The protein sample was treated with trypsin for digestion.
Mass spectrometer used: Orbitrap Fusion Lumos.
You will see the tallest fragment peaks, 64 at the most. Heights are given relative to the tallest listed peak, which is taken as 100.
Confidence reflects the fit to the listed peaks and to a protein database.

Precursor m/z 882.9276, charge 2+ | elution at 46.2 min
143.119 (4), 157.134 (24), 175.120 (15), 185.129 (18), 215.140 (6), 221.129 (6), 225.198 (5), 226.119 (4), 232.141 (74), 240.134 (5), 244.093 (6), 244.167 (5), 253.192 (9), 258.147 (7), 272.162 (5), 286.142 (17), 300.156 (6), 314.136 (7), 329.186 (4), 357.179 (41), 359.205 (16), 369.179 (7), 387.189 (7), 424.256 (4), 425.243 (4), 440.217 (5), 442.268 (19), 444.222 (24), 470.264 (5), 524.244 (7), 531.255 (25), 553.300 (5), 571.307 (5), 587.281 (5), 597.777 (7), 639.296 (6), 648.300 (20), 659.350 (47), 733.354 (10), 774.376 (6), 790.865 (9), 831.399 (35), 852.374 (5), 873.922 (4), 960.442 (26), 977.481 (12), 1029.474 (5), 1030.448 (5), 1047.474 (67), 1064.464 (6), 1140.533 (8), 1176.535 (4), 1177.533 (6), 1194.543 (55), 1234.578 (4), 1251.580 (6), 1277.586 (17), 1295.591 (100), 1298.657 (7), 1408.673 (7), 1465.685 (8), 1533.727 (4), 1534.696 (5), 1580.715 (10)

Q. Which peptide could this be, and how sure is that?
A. {"ALDGITFSEGDKSPDGR": "99%"}

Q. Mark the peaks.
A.
- a2, 157.134
- y1, 175.120
- b2, 185.129
- int IT, 215.140
- y2, 232.141
- a3, 272.162
- int LDG, 286.142
- b3, 300.156
- a4, 329.186
- b4, 357.179
- int DGIT, 387.189
- a5, 442.268
- y4, 444.222
- b5, 470.264
- y10++, 524.244
- y5, 531.255
- b6-H2O, 553.300
- b6, 571.307
- y11++, 597.777
- y12-H2O++, 639.296
- y12++, 648.300
- y6, 659.350
- y14++, 733.354
- y7, 774.376
- y15++, 790.865
- y8, 831.399
- precursor-H2O++, 873.922
- y9, 960.442
- y10-NH3, 1030.448
- y10, 1047.474
- y11-H2O, 1176.535
- y11-H2O iso1, 1177.533
- y11, 1194.543
- y12-H2O, 1277.586
- y12, 1295.591
- y13, 1408.673
- y14, 1465.685
- y15, 1580.715

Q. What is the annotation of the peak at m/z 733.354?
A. You are looking at y14++ at m/z 733.354, which corresponds to the last 14 residues (GITFSEGDKSPDGR), charge 2+.

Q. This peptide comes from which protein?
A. Neural cell adhesion molecule 2 (NCAM2, A0A6J2CDN1), residues 337 to 353.